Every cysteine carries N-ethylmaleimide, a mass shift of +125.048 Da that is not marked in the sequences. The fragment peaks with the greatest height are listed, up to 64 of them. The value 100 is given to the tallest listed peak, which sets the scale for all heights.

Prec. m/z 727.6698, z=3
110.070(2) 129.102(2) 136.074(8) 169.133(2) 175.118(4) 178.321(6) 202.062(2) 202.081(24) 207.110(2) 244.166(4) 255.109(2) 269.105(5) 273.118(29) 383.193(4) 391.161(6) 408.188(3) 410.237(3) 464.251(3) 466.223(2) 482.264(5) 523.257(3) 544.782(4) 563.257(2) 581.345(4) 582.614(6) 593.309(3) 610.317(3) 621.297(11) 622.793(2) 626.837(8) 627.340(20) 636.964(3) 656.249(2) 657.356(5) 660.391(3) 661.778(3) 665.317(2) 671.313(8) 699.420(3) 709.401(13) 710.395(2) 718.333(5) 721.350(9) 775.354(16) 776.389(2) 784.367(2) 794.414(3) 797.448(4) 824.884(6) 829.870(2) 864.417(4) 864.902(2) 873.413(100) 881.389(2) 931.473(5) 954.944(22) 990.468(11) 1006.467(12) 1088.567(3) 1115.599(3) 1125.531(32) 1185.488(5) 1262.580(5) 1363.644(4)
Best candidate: SNAYPVGETHPYLNDNAYR
Chance of being right: 99%
Alternatives: none close
Modified residues: none
Chemical formula: C96H137N27O32
Matched intensity: 62%
Cleavages seen: 10 of 18
Measured neutral mass: 2179.988 Da
Stretches of unproven order: S1-N2, G7-E8, P11-D15, N16-Y18
What each peak is:
  175.118 y1
  523.257 y4
  1125.531 y9
  1262.580 y10
  1363.644 y11
  775.354 y13++
  824.884 y14++
  873.413 y15++
  954.944 y16++
  636.964 y16+++
  990.468 y17++
  202.081 b2
  273.118 b3
  829.870 b15++
  622.793 y10-H2O++
  864.417 y15-H2O++
  864.902 y15-NH3++
  255.109 b3-H2O
  671.313 b7-H2O
  383.193 internal PVGE
  621.297 internal PVGETH
  110.070 immonium H
  136.074 immonium Y

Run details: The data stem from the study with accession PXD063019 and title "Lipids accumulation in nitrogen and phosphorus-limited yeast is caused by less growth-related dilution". Species in the dataset: Yarrowia lipolytica and Rhodotorula toruloides. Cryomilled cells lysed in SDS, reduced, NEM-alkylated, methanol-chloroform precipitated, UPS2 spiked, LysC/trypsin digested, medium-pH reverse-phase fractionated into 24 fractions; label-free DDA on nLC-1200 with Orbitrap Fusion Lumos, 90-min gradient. Conditions of this sample: strain: IFO0880; material: cells; method: label-free data-dependent acquisition, Orbitrap Fusion Lumos. Proteolysis was carried out with trypsin. The fragments were produced by HCD.